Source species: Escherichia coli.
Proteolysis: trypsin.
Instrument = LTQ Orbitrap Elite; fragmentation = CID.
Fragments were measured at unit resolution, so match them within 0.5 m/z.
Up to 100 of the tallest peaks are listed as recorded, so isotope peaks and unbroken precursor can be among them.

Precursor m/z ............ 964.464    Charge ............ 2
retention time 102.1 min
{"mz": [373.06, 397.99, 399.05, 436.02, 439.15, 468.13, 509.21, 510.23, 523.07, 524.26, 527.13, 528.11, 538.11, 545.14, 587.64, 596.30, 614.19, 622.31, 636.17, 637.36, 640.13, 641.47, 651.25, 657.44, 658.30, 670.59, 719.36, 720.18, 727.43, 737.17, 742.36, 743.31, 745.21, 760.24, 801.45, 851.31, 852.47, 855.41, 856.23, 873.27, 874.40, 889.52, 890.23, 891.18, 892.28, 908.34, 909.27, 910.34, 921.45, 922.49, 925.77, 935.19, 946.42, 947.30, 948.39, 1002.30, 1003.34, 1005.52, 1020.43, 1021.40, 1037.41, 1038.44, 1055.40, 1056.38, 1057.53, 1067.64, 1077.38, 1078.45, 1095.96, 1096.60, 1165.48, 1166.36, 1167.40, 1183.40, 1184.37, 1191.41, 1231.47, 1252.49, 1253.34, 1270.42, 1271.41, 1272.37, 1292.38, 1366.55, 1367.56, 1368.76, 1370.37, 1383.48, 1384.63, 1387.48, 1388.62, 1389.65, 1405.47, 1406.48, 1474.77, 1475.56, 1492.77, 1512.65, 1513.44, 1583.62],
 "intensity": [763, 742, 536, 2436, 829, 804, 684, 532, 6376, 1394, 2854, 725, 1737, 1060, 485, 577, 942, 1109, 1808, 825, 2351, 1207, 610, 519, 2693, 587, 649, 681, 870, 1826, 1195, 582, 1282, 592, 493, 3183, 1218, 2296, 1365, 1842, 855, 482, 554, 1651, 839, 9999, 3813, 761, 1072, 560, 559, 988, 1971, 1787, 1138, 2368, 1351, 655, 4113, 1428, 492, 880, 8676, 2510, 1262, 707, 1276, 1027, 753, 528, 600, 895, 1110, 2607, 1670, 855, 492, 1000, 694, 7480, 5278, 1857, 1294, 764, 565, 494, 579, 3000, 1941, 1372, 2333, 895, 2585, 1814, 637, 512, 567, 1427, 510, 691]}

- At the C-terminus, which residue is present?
  Lysine, symbol K.

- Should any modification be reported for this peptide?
  Yes, the peptide bears carbamidomethylation on C16.

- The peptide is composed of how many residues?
  Number of residues: 18.

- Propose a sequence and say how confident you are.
    TATAAEISQFGNTLSC(cam)EK	confident, 99%

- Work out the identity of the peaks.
  * 908.34 = y8+
* 1055.40 = y9+
* 1270.42 = y11+
* 523.07 = y4+
* 1271.41 = y11+ isotope
* 1020.43 = b10+
* 909.27 = y8+ isotope
* 851.31 = y7+
* 1383.48 = y12+
* 527.13 = b6-H2O+
* 658.30 = b7+
* 1183.40 = y10+
* 1405.47 = b14+
* 1056.38 = y9+ isotope
* 436.02 = y3+
* 1002.30 = b10-H2O+
* 640.13 = b7-H2O+
* 1388.62 = b14-NH3+
* 1384.63 = y12+ isotope
* 873.27 = b9+
* 737.17 = y6+
* 1406.48 = b14+ isotope
* 636.17 = y5+
* 1184.37 = y10+ isotope
* 1021.40 = b10+ isotope
* 1512.65 = y13+
* 524.26 = y4+ isotope
* 1387.48 = b14-H2O+
* 1292.38 = b13+
* 745.21 = b8+
* 1077.38 = b11+
* 852.47 = y7+ isotope
* 545.14 = b6+
* 1078.45 = b11+ isotope
* 1166.36 = y10-NH3+
* 1389.65 = b14-NH3+ isotope
* 874.40 = b9+ isotope
* 1191.41 = b12+
* 637.36 = y5+ isotope
* 1366.55 = y12-NH3+
* 397.99 = b5-H2O+
* 1583.62 = y14+
* 720.18 = y6-NH3+
* 1165.48 = y10-H2O+
* 1367.56 = y12-NH3+ isotope
* 890.23 = y8-H2O+
* 1037.41 = y9-H2O+

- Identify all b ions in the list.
  b6, b7, b8, b9, b10, b11, b12, b13 and b14.